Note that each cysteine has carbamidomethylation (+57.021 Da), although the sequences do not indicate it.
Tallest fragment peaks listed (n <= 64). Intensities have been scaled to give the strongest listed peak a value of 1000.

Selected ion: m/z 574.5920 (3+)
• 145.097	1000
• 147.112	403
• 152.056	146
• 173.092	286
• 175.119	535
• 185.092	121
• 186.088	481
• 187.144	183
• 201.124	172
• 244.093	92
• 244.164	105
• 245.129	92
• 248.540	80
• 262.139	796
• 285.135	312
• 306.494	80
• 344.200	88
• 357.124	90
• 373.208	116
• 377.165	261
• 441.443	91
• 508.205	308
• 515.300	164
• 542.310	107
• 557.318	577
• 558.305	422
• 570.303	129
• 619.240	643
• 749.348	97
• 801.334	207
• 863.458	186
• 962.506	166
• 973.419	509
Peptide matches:
- TAFHLCQDIQMDDK 99%
Modifications: only the fixed ones
Elemental formula: C72H112N20O25S2
Calculated monoisotopic mass: 1720.7549 Da
Precursor mass error: -0.4 ppm
Matched intensity: 55%
Cleavages seen: 7 of 13
Precursor neutral mass: 1720.754 Da
Residues the ladder does not order: T1-A2, F3-L5, C6-D8, I9-Q10
Fragment annotation: 147.112 (y1), 262.139 (y2), 377.165 (y3), 508.205 (y4), 749.348 (y6), 173.092 (b2), 570.303 (b5), 973.419 (b8), 619.240 (y5-NH3), 145.097 (a2), 542.310 (a5), 244.093 (internal QD), 285.135 (internal FH)

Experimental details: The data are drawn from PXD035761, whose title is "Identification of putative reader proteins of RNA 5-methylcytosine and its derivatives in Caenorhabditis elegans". The sample derives from Caenorhabditis elegans. Recorded for this sample: material: whole worm lysate, RNA bait pulldown; time: gravid adult; medium: NGM plates with E. coli HB101. The peptides come from proteins digested with trypsin. The instrument used was Q Exactive. Multiply charged fragments may be listed at their singly charged m/z, since the data were charge-deconvoluted.